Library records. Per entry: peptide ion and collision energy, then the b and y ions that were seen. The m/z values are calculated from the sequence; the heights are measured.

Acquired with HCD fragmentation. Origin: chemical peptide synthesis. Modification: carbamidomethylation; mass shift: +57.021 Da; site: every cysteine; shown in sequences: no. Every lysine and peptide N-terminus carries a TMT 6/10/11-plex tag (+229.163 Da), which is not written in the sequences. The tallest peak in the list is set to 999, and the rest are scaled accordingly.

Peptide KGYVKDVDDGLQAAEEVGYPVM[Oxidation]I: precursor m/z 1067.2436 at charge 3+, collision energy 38
279.137	819	y2
378.206	100	y3
475.258	759	y4
587.428	130	b1
632.423	90	b5^2
638.322	50	y5
689.937	470	b6^2
739.471	70	b7^2
796.984	480	b8^2
807.513	40	b3
854.498	999	b9^2
883.009	140	b10^2
906.581	40	b4
939.551	330	b11^2
1003.580	490	b12^2
1039.099	420	b13^2
1074.617	260	b14^2
1139.138	370	b15^2
1203.660	460	b16^2
1253.194	70	b17^2
1281.705	250	b18^2
1363.236	40	b19^2
1378.866	60	b6

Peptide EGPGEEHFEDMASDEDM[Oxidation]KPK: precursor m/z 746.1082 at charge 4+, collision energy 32
359.213	73	b1
376.276	73	y1
415.797	36	y3^2
416.234	36	b2
473.328	218	y2
483.230	999	b7^2
489.315	309	y4^2
546.828	73	y5^2
556.764	345	b8^2
570.308	54	b4
611.349	164	y6^2
621.285	418	b9^2
668.863	73	y7^2
678.799	781	b10^2
699.351	309	b5
712.379	272	y8^2
718.680	164	y14^3
744.319	182	b11^2
747.897	327	y9^2
761.694	109	y15^3
779.838	182	b12^2
813.418	272	y10^2
823.354	36	b13^2
828.394	726	b6
837.035	36	b18^3
870.931	400	y11^2
875.073	36	y19^3
880.867	91	b14^2
935.452	563	y12^2
945.388	36	b15^2
965.453	145	b7
1002.902	182	b16^2
1008.987	436	y13^2
1077.516	36	y14^2
1112.521	18	b8

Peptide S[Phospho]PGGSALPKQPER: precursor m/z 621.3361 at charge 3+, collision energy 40
175.119	889	y1
304.162	20	y2
397.169	609	b1
401.214	300	y3
492.295	589	y6^2
494.221	50	b2
529.273	80	y4
548.837	100	y7^2
551.243	40	b3
584.356	140	y8^2
608.264	40	b4
627.872	100	y9^2
656.383	120	y10^2
667.368	40	b9^2
684.893	200	y11^2
695.296	20	b5
731.397	20	b10^2
733.420	999	y12^2
766.333	40	b6
779.923	40	b11^2
844.445	20	b12^2
879.417	20	b7
886.531	30	y5
983.584	460	y6
1096.668	60	y7
1167.705	20	y8
1254.737	20	y9
1311.758	100	y10
1368.780	50	y11

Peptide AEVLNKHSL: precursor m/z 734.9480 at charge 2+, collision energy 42
110.071	260	immonium H
301.207	340	b1
356.193	170	y3
430.250	999	b2
529.318	609	b3
557.355	220	b6^2
625.885	170	b7^2
642.402	410	b4
669.401	70	b8^2
713.451	180	y4
756.445	320	b5
827.494	200	y5
940.578	160	y6
1039.646	70	y7
1168.689	50	y8